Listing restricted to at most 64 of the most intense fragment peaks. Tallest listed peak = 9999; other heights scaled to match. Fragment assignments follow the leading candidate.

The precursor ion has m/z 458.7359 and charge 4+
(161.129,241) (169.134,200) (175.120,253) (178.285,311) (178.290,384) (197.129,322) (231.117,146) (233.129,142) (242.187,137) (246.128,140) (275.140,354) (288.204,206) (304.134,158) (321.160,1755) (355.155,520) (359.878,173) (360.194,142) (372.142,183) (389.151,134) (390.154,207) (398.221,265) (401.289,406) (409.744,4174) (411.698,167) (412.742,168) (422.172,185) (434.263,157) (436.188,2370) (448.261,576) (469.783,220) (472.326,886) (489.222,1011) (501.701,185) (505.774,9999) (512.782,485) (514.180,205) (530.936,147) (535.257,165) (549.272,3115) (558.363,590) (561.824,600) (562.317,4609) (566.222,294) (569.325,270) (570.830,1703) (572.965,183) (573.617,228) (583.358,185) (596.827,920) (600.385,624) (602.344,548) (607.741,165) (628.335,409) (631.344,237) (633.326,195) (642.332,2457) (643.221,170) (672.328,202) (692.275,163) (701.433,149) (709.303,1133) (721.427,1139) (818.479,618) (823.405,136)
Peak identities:
- 321.160: y2
- 436.188: y3
- 549.272: y4
- 275.140: y4²⁺
- 709.303: y5
- 355.155: y5²⁺
- 411.698: y6²⁺
- 412.742: b7²⁺
- 448.261: b8²⁺
- 505.774: b9²⁺
- 562.317: b10²⁺
- 642.332: b11²⁺
- 304.134: y2-NH3
- 692.275: y5-NH3
- 633.326: b11-H2O²⁺
- 389.151: int DLC[Carbamidomethyl]
Possible peptides:
1) RLEARPTADLC[Carbamidomethyl]IDC[Propionamide]K [0.75]
2) another sequence or form [0.25]
Neutral mass: 1830.914 Da

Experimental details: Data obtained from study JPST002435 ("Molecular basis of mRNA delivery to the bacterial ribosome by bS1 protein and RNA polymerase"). The sample comes from Escherichia coli. The digestion used trypsin. Instrument and fragmentation method: Orbitrap Fusion Lumos, HCD.